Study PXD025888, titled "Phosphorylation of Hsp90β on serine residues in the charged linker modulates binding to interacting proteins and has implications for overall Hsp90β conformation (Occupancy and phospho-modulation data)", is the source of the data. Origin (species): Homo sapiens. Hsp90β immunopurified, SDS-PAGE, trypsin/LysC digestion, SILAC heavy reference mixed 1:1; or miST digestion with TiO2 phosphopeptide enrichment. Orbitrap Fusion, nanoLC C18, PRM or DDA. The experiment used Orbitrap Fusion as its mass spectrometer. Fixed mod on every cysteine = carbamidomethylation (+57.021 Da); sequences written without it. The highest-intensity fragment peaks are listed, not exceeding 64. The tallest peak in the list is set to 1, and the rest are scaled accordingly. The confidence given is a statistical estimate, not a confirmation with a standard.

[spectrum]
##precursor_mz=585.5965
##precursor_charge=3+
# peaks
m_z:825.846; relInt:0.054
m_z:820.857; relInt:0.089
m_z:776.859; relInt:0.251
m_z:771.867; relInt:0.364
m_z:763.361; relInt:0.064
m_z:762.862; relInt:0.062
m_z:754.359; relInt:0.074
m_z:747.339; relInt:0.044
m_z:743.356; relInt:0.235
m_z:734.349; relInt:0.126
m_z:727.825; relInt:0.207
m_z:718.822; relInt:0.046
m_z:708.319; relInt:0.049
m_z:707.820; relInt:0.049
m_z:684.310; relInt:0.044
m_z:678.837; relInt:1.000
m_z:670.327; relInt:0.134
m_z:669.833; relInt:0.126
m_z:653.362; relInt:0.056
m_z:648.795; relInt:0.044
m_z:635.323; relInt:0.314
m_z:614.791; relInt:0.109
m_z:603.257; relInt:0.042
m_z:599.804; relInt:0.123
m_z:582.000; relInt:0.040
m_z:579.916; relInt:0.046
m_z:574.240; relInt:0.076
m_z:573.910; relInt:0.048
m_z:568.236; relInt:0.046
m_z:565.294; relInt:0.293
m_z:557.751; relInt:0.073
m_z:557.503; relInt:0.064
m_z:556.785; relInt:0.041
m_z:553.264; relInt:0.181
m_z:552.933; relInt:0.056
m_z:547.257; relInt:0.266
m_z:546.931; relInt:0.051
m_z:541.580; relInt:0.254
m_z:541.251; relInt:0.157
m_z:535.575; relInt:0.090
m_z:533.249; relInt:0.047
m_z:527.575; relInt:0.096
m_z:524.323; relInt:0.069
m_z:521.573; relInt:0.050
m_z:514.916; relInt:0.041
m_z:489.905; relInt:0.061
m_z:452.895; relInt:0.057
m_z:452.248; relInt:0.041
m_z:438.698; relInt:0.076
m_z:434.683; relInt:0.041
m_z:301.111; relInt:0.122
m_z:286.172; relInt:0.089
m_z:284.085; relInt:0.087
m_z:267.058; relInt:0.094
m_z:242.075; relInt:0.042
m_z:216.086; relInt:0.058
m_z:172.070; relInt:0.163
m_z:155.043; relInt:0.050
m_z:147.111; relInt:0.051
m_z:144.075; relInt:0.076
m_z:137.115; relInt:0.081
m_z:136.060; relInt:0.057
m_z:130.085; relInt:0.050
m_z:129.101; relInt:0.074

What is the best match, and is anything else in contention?
NGESAS(ph)PERDRESLK, 0.99

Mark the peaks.
129.101 y1-H2O | 130.085 y1-NH3 | 144.075 a2 | 147.111 y1 | 155.043 b2-NH3 | 172.070 b2 | 284.085 b3-NH3 | 301.111 b3 | 452.248 y7²⁺ | 552.933 p-H3PO4³⁺ | 556.785 y9-NH3²⁺ | 565.294 y9²⁺ | 579.916 p-NH3³⁺ | 599.804 y10-H3PO4²⁺ | 635.323 y11-H3PO4²⁺ | 648.795 y10²⁺ | 678.837 y12-H3PO4²⁺ | 684.310 y11²⁺ | 718.822 y12-H2O²⁺ | 727.825 y12²⁺ | 743.356 y13-H3PO4²⁺ | 771.867 y14-H3PO4²⁺ | 820.857 y14²⁺

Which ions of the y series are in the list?
y1, y7, y9, y10, y11, y12 and y14.